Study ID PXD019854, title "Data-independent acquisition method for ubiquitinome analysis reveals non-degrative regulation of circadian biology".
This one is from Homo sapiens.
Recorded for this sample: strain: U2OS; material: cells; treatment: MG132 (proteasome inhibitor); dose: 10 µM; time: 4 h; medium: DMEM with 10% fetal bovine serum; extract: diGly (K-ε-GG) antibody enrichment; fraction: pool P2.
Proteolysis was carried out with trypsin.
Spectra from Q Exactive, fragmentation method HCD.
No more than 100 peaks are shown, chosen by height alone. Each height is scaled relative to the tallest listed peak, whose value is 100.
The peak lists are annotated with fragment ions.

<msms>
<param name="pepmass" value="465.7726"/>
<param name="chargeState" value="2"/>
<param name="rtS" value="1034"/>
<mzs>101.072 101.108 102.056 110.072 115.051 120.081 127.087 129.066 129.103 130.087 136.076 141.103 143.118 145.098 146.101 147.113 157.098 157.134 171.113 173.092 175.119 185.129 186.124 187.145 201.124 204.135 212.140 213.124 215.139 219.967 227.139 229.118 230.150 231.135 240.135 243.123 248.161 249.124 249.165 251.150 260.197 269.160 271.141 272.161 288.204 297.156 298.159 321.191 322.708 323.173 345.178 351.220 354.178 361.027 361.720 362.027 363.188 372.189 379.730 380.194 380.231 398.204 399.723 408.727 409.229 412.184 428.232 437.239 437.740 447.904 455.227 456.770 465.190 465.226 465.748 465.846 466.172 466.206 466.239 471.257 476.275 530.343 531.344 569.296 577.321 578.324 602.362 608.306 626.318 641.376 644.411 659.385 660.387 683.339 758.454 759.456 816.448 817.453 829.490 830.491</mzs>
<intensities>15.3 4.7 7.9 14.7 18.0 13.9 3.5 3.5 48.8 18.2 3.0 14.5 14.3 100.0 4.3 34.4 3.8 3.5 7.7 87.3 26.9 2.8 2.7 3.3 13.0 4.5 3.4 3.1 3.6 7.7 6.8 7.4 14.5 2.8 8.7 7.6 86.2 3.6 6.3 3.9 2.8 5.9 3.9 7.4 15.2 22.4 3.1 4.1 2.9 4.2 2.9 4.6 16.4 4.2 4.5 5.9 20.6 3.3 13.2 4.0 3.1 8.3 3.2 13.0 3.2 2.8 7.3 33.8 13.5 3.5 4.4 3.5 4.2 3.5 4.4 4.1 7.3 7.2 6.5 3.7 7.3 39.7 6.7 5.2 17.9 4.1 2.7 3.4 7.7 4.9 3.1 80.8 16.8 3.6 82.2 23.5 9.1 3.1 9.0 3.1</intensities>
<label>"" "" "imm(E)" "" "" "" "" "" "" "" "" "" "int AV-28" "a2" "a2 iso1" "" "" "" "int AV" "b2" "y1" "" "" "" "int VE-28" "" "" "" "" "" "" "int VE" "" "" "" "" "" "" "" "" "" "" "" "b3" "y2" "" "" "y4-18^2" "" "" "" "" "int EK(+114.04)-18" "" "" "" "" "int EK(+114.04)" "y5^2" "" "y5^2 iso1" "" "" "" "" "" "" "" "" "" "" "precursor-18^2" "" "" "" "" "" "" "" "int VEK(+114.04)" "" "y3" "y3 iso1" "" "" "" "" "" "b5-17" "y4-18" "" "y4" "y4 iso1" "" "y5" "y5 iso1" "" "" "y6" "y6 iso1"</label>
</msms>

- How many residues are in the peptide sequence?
  7 amino acid residues.

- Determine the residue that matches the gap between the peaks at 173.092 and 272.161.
  The residue matching the gap of 99.069 is valine (V), residue mass 99.068.

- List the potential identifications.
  {"TAVEK(+114.04)LR": 0.99}

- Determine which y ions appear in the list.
  y1, y2, y3, y4, y5 and y6.

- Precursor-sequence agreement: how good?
  The theoretical m/z is 465.7720, which gives an error of +1.3 ppm.

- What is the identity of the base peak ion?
  The ion observed at m/z 145.098 is a2. It represents the first 2 residues (TA), charge 1+, minus CO.

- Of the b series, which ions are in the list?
  b2 and b3.